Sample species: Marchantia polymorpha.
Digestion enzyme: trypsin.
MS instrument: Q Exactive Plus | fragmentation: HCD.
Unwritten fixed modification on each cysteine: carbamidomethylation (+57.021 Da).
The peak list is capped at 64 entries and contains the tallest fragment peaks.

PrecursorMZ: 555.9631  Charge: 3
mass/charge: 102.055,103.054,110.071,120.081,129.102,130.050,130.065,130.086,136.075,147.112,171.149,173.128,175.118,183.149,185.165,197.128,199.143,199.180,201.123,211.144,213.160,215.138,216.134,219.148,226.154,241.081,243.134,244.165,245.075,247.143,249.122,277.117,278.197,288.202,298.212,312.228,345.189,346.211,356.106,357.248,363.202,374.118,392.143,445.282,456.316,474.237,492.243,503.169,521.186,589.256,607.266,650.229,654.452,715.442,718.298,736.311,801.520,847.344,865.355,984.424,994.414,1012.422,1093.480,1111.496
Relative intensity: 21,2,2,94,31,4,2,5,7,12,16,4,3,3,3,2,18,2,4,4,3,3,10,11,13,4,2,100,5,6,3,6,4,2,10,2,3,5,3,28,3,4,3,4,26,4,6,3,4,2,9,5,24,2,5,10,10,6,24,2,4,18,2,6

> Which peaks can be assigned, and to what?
[(147.112, "y1 +K"), (244.165, "y2 +P"), (357.248, "y3 +L"), (456.316, "y4 +V"), (278.197, "y5^2 +V"), (654.452, "y6 +V"), (801.520, "y7 +F"), (216.134, "b2 +SK"), (363.202, "b3 +F"), (492.243, "b4 +E"), (607.266, "b5 +D"), (736.311, "b6 +E"), (865.355, "b7 +E"), (1012.422, "b8 +F"), (1111.496, "b9 +V"), (129.102, "y1-18"), (130.086, "y1-17"), (226.154, "y2-18"), (345.189, "b3-18"), (474.237, "b4-18"), (589.256, "b5-18"), (718.298, "b6-18"), (847.344, "b7-18"), (994.414, "b8-18"), (1093.480, "b9-18"), (984.424, "a8"), (171.149, "internal VV-28"), (183.149, "internal LP-28"), (185.165, "internal VL-28"), (199.143, "internal VV"), (211.144, "internal LP"), (213.160, "internal VL"), (219.148, "internal FV-28"), (245.075, "internal ED"), (247.143, "internal FV"), (249.122, "internal FE-28"), (277.117, "internal FE"), (298.212, "internal VVV"), (312.228, "internal VVL"), (346.211, "internal FVV"), (356.106, "internal EDE-18"), (374.118, "internal EDE"), (392.143, "internal FED"), (445.282, "internal FVVV"), (521.186, "internal FEDE"), (102.055, "imm. E"), (120.081, "imm. F")]

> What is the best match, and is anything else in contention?
SKFEDEEFVVVLPK - 0.99

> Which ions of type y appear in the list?
y1, y2, y3, y4, y5, y6 and y7.

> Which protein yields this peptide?
Semialdehyde dehydrogenase NAD-binding domain-containing protein (AXG93_2145s1490, A0A176VYJ3), residues 703 to 716; number of other genes with the same peptide: 1.

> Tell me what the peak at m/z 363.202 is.
The m/z 363.202 peak is b3, meaning the first 3 residues (SKF), charge 1+.

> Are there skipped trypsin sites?
1 altogether: after K2.